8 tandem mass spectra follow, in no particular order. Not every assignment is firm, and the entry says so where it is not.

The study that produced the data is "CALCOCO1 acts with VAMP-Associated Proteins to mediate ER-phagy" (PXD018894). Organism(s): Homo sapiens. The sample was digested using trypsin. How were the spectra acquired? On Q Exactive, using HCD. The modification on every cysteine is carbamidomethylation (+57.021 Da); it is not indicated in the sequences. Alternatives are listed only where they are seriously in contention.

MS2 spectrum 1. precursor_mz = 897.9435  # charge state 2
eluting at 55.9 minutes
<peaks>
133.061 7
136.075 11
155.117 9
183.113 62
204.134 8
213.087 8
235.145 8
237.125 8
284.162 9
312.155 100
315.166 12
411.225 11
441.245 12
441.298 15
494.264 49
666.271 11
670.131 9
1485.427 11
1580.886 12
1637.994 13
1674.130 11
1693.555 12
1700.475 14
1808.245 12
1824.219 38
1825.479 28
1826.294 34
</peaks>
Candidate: (+26.02)-VGEVTYVELLM(+15.99)DAEGK
How sure: uncertain, 40%
Peak assignments: 204.134 -> y2, 666.271 -> y6, 183.113 -> b2, 312.155 -> b3, 411.225 -> b4, 315.166 -> y3-H2O, 494.264 -> b5-H2O, 155.117 -> a2, 284.162 -> a3, 136.075 -> imm Y

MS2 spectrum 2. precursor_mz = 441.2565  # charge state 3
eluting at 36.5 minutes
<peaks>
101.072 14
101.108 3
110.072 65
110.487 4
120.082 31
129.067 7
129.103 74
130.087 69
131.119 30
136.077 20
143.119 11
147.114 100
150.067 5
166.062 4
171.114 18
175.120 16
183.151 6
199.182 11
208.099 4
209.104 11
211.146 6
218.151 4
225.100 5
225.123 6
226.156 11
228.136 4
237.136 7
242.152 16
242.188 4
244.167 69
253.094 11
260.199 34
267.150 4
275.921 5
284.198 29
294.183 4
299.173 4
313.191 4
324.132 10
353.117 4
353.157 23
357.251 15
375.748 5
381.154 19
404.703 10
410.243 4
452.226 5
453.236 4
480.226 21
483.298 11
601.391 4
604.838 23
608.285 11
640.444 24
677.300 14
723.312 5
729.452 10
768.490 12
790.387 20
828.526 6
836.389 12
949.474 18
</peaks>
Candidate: IGADHVQS(+27.99)LLLK
How sure: favoured, 75%
Peak assignments: 147.114 -> y1, 260.199 -> y2, 601.391 -> y5, 729.452 -> y6, 828.526 -> y7, 483.298 -> y8++, 604.838 -> y11++, 171.114 -> b2, 242.152 -> b3, 836.389 -> b8, 949.474 -> b9, 129.103 -> y1-H2O, 130.087 -> y1-NH3, 242.188 -> y2-H2O, 143.119 -> a2, 324.132 -> internal ADH, 381.154 -> internal GADH, 480.226 -> internal DHVQ, 101.072 -> imm Q, 101.108 -> imm K, 110.072 -> imm H

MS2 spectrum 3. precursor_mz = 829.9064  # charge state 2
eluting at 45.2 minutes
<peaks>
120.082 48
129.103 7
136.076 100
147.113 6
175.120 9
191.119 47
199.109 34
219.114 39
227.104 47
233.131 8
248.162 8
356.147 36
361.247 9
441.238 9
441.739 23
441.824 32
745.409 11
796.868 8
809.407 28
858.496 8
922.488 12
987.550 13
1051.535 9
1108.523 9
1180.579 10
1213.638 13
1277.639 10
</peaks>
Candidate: AFYPEEIS(+27.99)SM(+15.99)VLTK
How sure: uncertain, 45%
Other candidates: AFYPEEISS(+27.99)M(+15.99)VLTK - uncertain, 45%
These differ only in where the modification sits.
Peak assignments for the leading candidate: 147.113 -> y1, 248.162 -> y2, 361.247 -> y3, 809.407 -> y7, 922.488 -> y8, 1051.535 -> y9, 1180.579 -> y10, 1277.639 -> y11, 219.114 -> b2, 129.103 -> y1-H2O, 745.409 -> y7-CH4SO, 858.496 -> y8-CH4SO, 1213.638 -> y11-CH4SO, 191.119 -> a2, 199.109 -> internal PE-CO, 227.104 -> internal PE, 356.147 -> internal PEE, 120.082 -> imm F, 136.076 -> imm Y

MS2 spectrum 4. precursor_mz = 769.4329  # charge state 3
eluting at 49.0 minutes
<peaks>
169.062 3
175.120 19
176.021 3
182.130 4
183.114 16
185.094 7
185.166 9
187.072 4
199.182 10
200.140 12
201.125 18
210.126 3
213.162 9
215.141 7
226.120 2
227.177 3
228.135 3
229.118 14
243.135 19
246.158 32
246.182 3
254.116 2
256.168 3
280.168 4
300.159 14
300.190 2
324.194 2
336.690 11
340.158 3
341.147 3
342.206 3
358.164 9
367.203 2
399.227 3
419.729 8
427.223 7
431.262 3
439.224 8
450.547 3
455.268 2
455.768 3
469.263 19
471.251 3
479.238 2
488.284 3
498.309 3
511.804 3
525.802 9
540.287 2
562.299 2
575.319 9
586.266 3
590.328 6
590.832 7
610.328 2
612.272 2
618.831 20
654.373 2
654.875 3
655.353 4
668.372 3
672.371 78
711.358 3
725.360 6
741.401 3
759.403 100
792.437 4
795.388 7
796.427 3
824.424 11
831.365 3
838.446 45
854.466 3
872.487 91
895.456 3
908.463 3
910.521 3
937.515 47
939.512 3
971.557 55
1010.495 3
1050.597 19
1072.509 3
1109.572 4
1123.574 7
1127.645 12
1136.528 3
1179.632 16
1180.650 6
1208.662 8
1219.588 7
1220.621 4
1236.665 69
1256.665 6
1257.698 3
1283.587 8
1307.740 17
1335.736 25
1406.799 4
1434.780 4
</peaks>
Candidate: LLS(+27.99)RPQDVLEGVVLSPSLEAR
How sure: probable, 85%
PTMs: formylation on S3 | Chemical formula: C101H172N28O33 | Theoretical neutral mass: 2305.2642 Da | Order not shown by the fragments: P5-Q6, L18-E19
Peak assignments: 175.120 -> y1, 246.158 -> y2, 488.284 -> y4, 575.319 -> y5, 672.371 -> y6, 336.690 -> y6++, 759.403 -> y7, 872.487 -> y8, 971.557 -> y9, 1127.645 -> y11, 792.437 -> y15++, 227.177 -> b2, 342.206 -> b3, 498.309 -> b4, 838.446 -> b7, 419.729 -> b7++, 937.515 -> b8, 469.263 -> b8++, 1050.597 -> b9, 525.802 -> b9++, 1179.632 -> b10, 590.328 -> b10++, 1236.665 -> b11, 618.831 -> b11++, 1335.736 -> b12, 668.372 -> b12++, 471.251 -> y4-NH3, 655.353 -> y6-NH3, 741.401 -> y7-H2O, 854.466 -> y8-H2O, 324.194 -> b3-H2O, 610.328 -> b11-NH3++, 199.182 -> a2, 1307.740 -> a12, 169.062 -> internal EG-H2O, 183.114 -> internal LS-H2O, 185.094 -> internal SP, 185.166 -> internal VL-CO, 187.072 -> internal EG, 201.125 -> internal LS, 213.162 -> internal VL, 215.141 -> internal LE-CO, 226.120 -> internal PQ, 229.118 -> internal LS(+27.99), 243.135 -> internal LE, 256.168 -> internal GVV, 300.159 -> internal LEG, 341.147 -> internal PQD, 399.227 -> internal VLEG, 427.223 -> internal PSLE, 590.832 -> b10++ 13C

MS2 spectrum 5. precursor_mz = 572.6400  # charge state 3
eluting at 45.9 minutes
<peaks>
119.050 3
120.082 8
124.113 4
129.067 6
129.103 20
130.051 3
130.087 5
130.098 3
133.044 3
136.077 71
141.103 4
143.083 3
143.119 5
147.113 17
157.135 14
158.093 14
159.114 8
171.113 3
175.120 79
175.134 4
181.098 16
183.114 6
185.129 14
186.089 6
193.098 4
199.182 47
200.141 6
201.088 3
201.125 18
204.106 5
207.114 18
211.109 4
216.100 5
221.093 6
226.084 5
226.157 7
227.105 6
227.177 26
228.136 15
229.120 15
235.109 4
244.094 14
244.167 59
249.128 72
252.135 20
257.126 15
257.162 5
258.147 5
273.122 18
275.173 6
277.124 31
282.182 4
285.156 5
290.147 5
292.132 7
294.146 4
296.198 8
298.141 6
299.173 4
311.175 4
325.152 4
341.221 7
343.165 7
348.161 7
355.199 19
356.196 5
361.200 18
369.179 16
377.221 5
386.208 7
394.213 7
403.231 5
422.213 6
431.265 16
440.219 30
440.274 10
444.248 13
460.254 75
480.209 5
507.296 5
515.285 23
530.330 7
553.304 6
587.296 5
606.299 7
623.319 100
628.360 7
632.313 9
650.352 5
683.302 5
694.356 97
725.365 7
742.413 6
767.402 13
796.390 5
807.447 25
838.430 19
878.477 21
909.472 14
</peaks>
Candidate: IINEPT(+27.99)AAAIAYGLDR
How sure: favoured, 75%
Peak assignments: 175.120 -> y1, 290.147 -> y2, 403.231 -> y3, 460.254 -> y4, 623.319 -> y5, 694.356 -> y6, 807.447 -> y7, 878.477 -> y8, 227.177 -> b2, 341.221 -> b3, 767.402 -> b7, 838.430 -> b8, 909.472 -> b9, 158.093 -> y1-NH3, 273.122 -> y2-NH3, 386.208 -> y3-NH3, 199.182 -> a2, 143.083 -> internal AA, 143.119 -> internal GL-CO, 157.135 -> internal AI-CO, 171.113 -> internal GL, 185.129 -> internal AI, 193.098 -> internal YG-CO, 200.141 -> internal IN-CO, 201.088 -> internal T(+27.99)A, 201.125 -> internal LD-CO, 207.114 -> internal AY-CO, 216.100 -> internal NE-CO, 221.093 -> internal YG, 226.084 -> internal NE-H2O, 227.105 -> internal EP, 228.136 -> internal IN, 229.120 -> internal LD, 235.109 -> internal AY, 244.094 -> internal NE, 292.132 -> internal AYG, 298.141 -> internal PT(+27.99)A, 343.165 -> internal T(+27.99)AAA, 369.179 -> internal PT(+27.99)AA, 440.219 -> internal PT(+27.99)AAA, 553.304 -> internal PT(+27.99)AAAI, 136.077 -> imm Y

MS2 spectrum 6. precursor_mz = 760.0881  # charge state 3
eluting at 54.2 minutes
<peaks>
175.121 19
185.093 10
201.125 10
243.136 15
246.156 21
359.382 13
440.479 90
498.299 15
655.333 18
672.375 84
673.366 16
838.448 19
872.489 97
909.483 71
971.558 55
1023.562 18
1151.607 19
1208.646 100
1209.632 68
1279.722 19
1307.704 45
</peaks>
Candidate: (+27.99)-LLSRPQDALEGVVLSPSLEAR
How sure: uncertain, 50%
Other candidates: LLS(+27.99)RPQDALEGVVLSPSLEAR - outside chance, 35%
These differ only in where the modification sits.
Peak assignments for the leading candidate: 175.121 -> y1, 246.156 -> y2, 672.375 -> y6, 872.489 -> y8, 971.558 -> y9, 498.299 -> b4, 838.448 -> b7, 909.483 -> b8, 1151.607 -> b10, 1208.646 -> b11, 1307.704 -> b12, 655.333 -> y6-NH3, 185.093 -> internal SP, 201.125 -> internal LS, 243.136 -> internal LE

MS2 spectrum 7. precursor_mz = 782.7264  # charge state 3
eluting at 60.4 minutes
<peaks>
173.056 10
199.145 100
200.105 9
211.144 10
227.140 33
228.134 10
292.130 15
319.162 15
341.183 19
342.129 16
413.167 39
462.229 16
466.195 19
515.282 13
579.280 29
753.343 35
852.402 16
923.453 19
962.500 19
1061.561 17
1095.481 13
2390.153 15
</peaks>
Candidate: (+26.02)-SINPDEAVAYGAAVQAAILM(+15.99)GDK
How sure: outside chance, 35%
Peak assignments: 319.162 -> y3, 466.195 -> y4, 579.280 -> y5, 962.500 -> y9, 1061.561 -> y10, 227.140 -> b2, 341.183 -> b3, 753.343 -> b7, 852.402 -> b8, 923.453 -> b9, 515.282 -> y5-CH4SO, 199.145 -> a2, 173.056 -> internal GD, 200.105 -> internal QA, 228.134 -> internal IN, 292.130 -> internal AYG, 342.129 -> internal PDE, 413.167 -> internal PDEA

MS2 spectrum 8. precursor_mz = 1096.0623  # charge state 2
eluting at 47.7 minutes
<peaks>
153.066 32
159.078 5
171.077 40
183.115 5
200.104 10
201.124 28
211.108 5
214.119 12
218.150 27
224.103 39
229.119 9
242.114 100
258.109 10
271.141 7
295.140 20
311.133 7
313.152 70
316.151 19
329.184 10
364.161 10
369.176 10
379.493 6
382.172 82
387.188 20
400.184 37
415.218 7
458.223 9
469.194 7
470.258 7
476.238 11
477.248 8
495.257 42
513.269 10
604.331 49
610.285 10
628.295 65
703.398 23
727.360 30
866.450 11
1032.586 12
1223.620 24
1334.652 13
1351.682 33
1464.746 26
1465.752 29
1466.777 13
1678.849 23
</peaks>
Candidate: (+42.01)-AGAASLDVIQEVEYVKEEAK
How sure: probable, 90%
PTMs: acetylation on the N-terminus | Chemical formula: C96H155N23O35 | Theoretical neutral mass: 2190.1056 Da | Order not shown by the fragments: A1-G2, E11-E13, A19-K20
Peak assignments: 218.150 -> y2, 476.238 -> y4, 604.331 -> y5, 703.398 -> y6, 866.450 -> y7, 1223.620 -> y10, 1351.682 -> y11, 1464.746 -> y12, 1678.849 -> y14, 171.077 -> b2, 242.114 -> b3, 313.152 -> b4, 400.184 -> b5, 513.269 -> b6, 628.295 -> b7, 727.360 -> b8, 201.124 -> y2-NH3, 329.184 -> y3-H2O, 458.223 -> y4-H2O, 1334.652 -> y11-NH3, 153.066 -> b2-H2O, 224.103 -> b3-H2O, 295.140 -> b4-H2O, 382.172 -> b5-H2O, 495.257 -> b6-H2O, 610.285 -> b7-H2O, 214.119 -> a3, 159.078 -> internal AS, 200.104 -> internal GAA, 229.119 -> internal LD, 258.109 -> internal QE, 316.151 -> internal SLD, 369.176 -> internal KEE-H2O, 387.188 -> internal KEE, 415.218 -> internal SLDV, 470.258 -> internal VIQE, 1465.752 -> y12 13C